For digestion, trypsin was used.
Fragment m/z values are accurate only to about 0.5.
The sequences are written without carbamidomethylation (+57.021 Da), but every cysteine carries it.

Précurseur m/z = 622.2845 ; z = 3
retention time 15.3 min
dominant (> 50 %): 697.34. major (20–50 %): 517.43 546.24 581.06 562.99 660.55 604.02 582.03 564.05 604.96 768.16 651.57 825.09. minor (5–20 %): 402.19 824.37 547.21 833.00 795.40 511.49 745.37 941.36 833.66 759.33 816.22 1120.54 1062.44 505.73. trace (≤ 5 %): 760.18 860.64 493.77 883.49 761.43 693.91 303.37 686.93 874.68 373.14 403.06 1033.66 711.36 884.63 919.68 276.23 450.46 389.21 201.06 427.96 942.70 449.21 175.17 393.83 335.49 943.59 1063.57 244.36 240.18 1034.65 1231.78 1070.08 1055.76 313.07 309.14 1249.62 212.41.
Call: VTDCRETGNSKAPNCR (0.99)
Modifications: only the fixed ones | Mass error: +0.0 ppm | Intensity explained: 28% | Precursor neutral mass: 1863.832 Da
Annotated peaks:
y4	546.24
y6	745.37
y6++	373.14
y14++	833.00
y15++	883.49
b2	201.06
b6	761.43
b9	1033.66
b10	1120.54
b12++	660.55
b12-H2O++	651.57
b9++ or y13+++	517.43
y4 isotope	547.21
b9 isotope	1034.65